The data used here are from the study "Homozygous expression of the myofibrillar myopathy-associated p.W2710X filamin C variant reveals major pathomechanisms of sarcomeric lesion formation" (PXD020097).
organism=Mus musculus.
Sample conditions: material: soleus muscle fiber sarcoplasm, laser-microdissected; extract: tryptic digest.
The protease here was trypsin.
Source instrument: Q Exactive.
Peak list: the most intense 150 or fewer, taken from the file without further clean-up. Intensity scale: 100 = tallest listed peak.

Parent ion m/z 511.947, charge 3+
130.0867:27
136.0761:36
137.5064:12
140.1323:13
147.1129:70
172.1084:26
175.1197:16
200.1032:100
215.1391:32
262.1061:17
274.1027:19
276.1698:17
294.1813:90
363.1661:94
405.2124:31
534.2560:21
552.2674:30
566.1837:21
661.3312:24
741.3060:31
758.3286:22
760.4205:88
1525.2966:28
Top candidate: [Carbamidomethyl]-AAYLQGLNSADLLK
Confidence in the match: 40%
Not ruled out: none found
Measured neutral mass: 1532.819 Da
Matched peaks: 200.1032 [b2+] | 363.1661 [b3+] | 760.4205 [y7+] | 147.1129 [y1+] | 136.0761 [imm. Y] | 405.2124 [internal-YLQ] | 130.0867 [y1-NH3+] | 172.1084 [a2+] | 661.3312 [b6+] | 274.1027 [internal-SAD]